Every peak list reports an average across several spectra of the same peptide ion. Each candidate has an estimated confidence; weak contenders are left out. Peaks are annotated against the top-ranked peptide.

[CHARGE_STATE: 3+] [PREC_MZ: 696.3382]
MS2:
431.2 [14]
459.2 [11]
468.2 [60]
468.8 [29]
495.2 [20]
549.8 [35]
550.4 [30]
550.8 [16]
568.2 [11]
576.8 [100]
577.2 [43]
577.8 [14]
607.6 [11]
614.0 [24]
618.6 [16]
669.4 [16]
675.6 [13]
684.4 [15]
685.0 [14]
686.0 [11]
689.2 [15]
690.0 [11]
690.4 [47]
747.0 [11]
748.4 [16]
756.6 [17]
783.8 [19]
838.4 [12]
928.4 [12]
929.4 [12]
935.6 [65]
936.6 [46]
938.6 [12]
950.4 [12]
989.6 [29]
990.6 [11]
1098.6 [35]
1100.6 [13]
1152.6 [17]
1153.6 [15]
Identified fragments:
mz,ion
838.4,y8
935.6,y9 +P
468.2,y9 2+
1098.6,y10 +Y
549.8,y10 2+
614.0,y11 2+ +Q
748.4,b6
989.6,b8 +IQ
1152.6,b9 +Y
576.8,b9 2+
783.8,b13 2+
936.6,y9 isotope
990.6,b8 isotope
1153.6,b9 isotope
Proposed peptide: TQLM(ox)EEIQYPFGLTTDGK
Est. probability: 0.90
Mods: oxidation on M4
Elemental formula: C92H143N21O32S
Theoretical neutral mass: 2085.9929 Da

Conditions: This sample is of Danio rerio origin. Fragmentation = CID. Fragment masses are of low resolution, good to about 0.5 m/z.